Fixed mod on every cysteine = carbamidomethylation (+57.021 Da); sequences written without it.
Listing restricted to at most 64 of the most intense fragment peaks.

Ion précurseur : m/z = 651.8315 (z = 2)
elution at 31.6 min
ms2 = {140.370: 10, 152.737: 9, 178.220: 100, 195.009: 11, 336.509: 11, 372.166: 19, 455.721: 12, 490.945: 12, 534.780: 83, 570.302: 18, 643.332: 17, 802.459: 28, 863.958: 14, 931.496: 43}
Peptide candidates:
1. YAHEK[GG]LNASR (probable, 90%)
PTMs: a diglycine remnant of ubiquitin on K5
Formula: C55H87N19O18
Calculated mass: 1301.6476 Da
Mass error: +0.6 ppm
Intensity explained: 49%
Bonds covered: 4 of 9
Peak annotations: {"b3": 372.166, "y8++": 534.780, "y9++": 570.302, "y6": 802.459, "y7": 931.496}

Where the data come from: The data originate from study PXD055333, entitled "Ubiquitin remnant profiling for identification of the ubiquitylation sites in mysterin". The specimen is from Homo sapiens. Conditions of this sample: strain: HEK293T; material: cells; genotype: mysterin RING finger mutant (H4014N) overexpression; extract: K-ε-GG ubiquitin remnant peptide enrichment. Digestion was done with trypsin. Mass spectrometer Orbitrap Fusion Lumos, fragmentation HCD.